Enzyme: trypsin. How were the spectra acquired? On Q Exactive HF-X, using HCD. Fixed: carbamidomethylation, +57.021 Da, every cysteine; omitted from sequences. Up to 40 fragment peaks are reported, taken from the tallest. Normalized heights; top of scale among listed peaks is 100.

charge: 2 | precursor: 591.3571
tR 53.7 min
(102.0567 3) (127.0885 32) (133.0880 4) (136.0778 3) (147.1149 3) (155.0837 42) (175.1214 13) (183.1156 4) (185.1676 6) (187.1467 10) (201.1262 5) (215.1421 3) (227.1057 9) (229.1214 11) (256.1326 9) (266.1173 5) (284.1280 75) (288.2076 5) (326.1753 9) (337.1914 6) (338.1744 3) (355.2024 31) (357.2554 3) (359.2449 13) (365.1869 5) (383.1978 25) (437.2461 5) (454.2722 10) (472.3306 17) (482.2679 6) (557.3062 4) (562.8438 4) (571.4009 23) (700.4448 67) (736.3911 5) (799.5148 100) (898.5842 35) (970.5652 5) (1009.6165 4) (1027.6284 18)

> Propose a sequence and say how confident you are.
GPEVVEVLAIR - 99%

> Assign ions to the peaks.
ion	m/z
immonium E	102.0567
a2	127.0885
b2	155.0837
y1	175.1214
internal EV-CO	201.1262
internal PE	227.1057
internal EV	229.1214
a3	256.1326
b3-H2O	266.1173
b3	284.1280
y2	288.2076
internal PEV	326.1753
a4	355.2024
y3	359.2449
b4-H2O	365.1869
b4	383.1978
a5	454.2722
y4	472.3306
b5	482.2679
y10 2+	562.8438
y5	571.4009
y6	700.4448
y7	799.5148
y8	898.5842
y9-H2O	1009.6165
y9	1027.6284

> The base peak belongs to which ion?
The m/z 799.5148 peak is y7, meaning the last 7 residues (VEVLAIR), charge 1+.